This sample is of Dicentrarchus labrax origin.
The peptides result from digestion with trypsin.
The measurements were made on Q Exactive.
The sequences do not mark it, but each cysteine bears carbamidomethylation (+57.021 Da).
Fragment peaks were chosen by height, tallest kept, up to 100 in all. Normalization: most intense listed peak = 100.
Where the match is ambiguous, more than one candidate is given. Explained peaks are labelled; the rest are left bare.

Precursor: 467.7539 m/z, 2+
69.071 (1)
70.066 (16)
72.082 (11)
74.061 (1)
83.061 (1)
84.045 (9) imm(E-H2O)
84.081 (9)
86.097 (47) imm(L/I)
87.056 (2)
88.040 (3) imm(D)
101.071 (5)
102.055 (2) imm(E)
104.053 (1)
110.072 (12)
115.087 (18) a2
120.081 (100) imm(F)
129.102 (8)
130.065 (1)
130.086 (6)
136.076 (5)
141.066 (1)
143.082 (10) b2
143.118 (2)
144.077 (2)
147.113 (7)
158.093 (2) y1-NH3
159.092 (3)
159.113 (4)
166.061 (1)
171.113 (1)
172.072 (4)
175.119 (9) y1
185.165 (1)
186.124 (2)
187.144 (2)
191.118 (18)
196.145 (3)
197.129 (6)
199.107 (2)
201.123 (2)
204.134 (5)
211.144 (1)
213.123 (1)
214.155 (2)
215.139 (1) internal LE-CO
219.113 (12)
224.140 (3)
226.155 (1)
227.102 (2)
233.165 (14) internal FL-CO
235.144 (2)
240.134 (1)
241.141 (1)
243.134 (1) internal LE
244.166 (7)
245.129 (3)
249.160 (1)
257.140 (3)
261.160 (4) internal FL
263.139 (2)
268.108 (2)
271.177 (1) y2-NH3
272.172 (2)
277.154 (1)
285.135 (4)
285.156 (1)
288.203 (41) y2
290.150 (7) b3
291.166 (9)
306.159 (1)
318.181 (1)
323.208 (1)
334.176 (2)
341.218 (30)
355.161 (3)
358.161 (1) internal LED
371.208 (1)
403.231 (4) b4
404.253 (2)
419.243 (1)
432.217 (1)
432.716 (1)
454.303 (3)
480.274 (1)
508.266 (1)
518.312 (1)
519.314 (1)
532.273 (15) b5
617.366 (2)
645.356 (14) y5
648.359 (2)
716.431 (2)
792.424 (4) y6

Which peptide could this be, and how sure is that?
1. AAFLEDIR - 99%
Apparently also in the isolation window: FAVYLPPK (2+, m/z 467.77): y1 147.11, b2 219.11, y2 244.17, b3 318.18, y3 341.22, y4 454.30, y5 617.37, y6 716.43